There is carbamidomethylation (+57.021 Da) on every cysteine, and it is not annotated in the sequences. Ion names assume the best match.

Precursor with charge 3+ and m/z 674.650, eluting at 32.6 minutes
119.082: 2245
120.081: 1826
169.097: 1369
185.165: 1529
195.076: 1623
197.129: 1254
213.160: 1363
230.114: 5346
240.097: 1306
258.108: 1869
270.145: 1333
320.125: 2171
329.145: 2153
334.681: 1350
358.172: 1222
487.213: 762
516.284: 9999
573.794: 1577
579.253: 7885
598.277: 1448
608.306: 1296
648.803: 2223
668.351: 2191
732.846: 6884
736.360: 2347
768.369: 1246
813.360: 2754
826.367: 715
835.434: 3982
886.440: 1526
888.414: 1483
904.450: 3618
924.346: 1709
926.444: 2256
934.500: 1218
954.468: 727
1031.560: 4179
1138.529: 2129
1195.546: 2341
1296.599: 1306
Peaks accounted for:
579.253: y6
813.360: y8 +PH
926.444: y9 +L
1138.529: y11 +PD
1195.546: y12 +G
598.277: y12++
1296.599: y13 +T
648.803: y13++
732.846: y15++ +PA
768.369: y16++ +A
230.114: b2 +TQ
358.172: b3 +Q
487.213: b4 +E
888.414: y18-NH3++
169.097: internal AP
240.097: internal QE-H2O
258.108: internal QE
270.145: internal PAT
329.145: internal QEA
Top candidate: TQQEAPATGPDLPHPGPDGH
Confidence: almost certain
Chemical formula: C86H128N26O31
Monoisotopic mass: 2020.9239 Da
Matched intensity: 49%
Species: Homo sapiens
Residues whose order the peaks leave open: T1-Q2, P6-A7, P10-D11, P13-H14, P15-H20

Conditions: This one is from Homo sapiens. The technique used to fragment the peptides was HCD.